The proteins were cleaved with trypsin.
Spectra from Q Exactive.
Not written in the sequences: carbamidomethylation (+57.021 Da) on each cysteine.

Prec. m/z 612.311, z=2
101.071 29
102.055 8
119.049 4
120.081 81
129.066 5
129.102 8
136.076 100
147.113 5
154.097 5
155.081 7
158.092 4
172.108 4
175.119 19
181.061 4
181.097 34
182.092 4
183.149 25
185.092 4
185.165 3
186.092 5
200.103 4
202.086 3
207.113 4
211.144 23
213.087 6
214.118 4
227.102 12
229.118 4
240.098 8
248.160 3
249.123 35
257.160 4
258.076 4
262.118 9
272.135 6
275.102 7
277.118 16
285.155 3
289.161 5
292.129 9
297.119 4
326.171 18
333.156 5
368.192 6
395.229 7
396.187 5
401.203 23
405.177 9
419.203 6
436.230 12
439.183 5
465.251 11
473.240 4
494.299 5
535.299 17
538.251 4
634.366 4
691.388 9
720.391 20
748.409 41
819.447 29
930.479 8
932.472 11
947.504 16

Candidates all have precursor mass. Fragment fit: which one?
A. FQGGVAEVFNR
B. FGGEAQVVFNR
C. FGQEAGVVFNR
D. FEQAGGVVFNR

Chosen: D (FEQAGGVVFNR). Matched b and y fragment ions: 6 for A, 6 for B, 7 for C and 11 for D.

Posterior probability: 99%
Matched peaks: 120.081 [imm. F], 748.409 [y7+], 249.123 [a2+], 819.447 [y8+], 101.071 [imm. Q], 175.119 [y1+], 535.299 [y4+], 947.504 [y9+], 277.118 [b2+], 436.230 [y3+], 691.388 [y6+], 405.177 [b3+], 102.055 [imm. E], 930.479 [y9-NH3+], 272.135 [y2-NH3+], 419.203 [y3-NH3+], 289.161 [y2+], 158.092 [y1-NH3+], 214.118 [int(GGV)], 634.366 [y5+], 285.155 [int(AGGV)]